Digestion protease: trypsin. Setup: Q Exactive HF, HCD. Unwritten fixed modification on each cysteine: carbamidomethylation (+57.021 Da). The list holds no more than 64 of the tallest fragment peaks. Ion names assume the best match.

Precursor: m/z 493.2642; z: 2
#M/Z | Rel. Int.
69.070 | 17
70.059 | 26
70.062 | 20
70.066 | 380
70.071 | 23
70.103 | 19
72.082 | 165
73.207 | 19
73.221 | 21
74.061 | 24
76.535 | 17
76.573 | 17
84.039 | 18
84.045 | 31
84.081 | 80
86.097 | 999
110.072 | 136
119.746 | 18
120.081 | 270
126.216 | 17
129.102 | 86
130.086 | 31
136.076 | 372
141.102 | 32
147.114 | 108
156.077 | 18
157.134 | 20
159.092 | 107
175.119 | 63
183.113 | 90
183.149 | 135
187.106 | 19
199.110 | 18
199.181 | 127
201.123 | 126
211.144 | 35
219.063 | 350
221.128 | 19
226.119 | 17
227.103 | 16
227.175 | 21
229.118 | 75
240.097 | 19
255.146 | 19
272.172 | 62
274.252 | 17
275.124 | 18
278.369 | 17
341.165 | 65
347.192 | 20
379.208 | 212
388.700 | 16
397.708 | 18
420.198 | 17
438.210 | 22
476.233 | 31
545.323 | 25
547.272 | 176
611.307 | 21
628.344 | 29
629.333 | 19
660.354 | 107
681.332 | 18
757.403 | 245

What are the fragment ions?
ion	m/z
y1 +K	147.114
y3 +AE	347.192
y4 +E	476.233
y5 +A	547.272
y6 +L	660.354
y7 +P	757.403
y7^2	379.208
b2 +LD	229.118
y1-H2O	129.102
y1-NH3	130.086
a2	201.123
PL-CO internal	183.149
PL internal	211.144
PLAEAE internal	611.307
immonium P	70.066
immonium E-H2O	84.045
immonium K-NH3	84.081
immonium L/I	86.097

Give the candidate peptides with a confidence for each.
LDPLAEAEK, 99%

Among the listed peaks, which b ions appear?
b2.

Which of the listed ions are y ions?
y1, y3, y4, y5, y6 and y7.

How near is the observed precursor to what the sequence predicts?
The error is +1.1 ppm, given a calculated m/z of 493.2637.